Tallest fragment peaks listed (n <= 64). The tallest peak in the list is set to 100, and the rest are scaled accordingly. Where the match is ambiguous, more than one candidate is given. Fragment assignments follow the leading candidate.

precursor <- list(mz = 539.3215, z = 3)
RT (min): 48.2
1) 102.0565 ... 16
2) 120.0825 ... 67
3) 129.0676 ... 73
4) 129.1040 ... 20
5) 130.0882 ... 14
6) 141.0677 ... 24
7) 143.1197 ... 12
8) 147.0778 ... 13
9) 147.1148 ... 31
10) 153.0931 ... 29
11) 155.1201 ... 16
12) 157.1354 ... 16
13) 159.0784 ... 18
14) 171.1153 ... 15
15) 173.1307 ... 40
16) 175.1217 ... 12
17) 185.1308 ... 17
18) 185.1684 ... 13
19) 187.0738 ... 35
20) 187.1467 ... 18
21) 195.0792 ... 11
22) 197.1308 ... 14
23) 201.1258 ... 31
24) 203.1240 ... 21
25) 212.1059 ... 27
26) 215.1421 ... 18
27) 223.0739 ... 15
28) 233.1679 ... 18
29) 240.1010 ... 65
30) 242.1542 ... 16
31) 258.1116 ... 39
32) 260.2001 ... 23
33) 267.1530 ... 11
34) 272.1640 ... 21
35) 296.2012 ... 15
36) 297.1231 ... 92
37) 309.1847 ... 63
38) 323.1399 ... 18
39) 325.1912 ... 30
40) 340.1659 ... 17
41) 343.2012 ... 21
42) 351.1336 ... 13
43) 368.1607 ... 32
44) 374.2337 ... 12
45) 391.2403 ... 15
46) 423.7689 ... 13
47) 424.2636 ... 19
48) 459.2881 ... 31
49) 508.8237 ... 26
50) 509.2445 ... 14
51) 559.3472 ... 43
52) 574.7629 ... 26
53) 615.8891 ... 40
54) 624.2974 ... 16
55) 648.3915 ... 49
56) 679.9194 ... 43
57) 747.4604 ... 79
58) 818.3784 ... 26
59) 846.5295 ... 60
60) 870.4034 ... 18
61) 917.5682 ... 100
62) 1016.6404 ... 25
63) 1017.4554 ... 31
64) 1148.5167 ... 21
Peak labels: 147.1148 y1, 391.2403 y3, 648.3915 y5, 747.4604 y6, 374.2337 y6²⁺, 846.5295 y7, 423.7689 y7²⁺, 917.5682 y8, 459.2881 y8²⁺, 1016.6404 y9, 508.8237 y9²⁺, 559.3472 y10²⁺, 615.8891 y11²⁺, 679.9194 y13²⁺, 258.1116 b2, 129.1040 y1-H2O, 130.0882 y1-NH3, 240.1010 b2-H2O, 297.1231 b3-H2O, 368.1607 b4-H2O, 102.0565 a1, 129.0676 int. GA, 143.1197 int. VA-CO, 157.1354 int. AL-CO, 171.1153 int. VA, 173.1307 int. TV-CO, 185.1308 int. AL, 187.1467 int. LT-CO, 197.1308 int. LT-H2O, 201.1258 int. TV, 215.1421 int. LT, 242.1542 int. GAL, 272.1640 int. TVA, 343.2012 int. GALT, 120.0825 immonium F
Proposed sequence: EQGALTVAVVTRPFK, strong
Molecular formula: C73H122N20O21
Calculated monoisotopic mass: 1614.9093 Da
Precursor error: +20.6 ppm
Share of listed intensity explained: 67%
Bond coverage: 10 of 14
Order not shown by the fragments: E1-Q2, G3-A4, T11-R12, P13-F14

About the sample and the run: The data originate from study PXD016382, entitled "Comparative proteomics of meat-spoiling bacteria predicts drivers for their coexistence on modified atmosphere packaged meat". Sample conditions: material: bacterial cells; medium: meat simulation medium; time: exponential growth phase. The proteins were cleaved with trypsin. For these measurements the instrument was Q Exactive HF-X and fragmentation was done by HCD.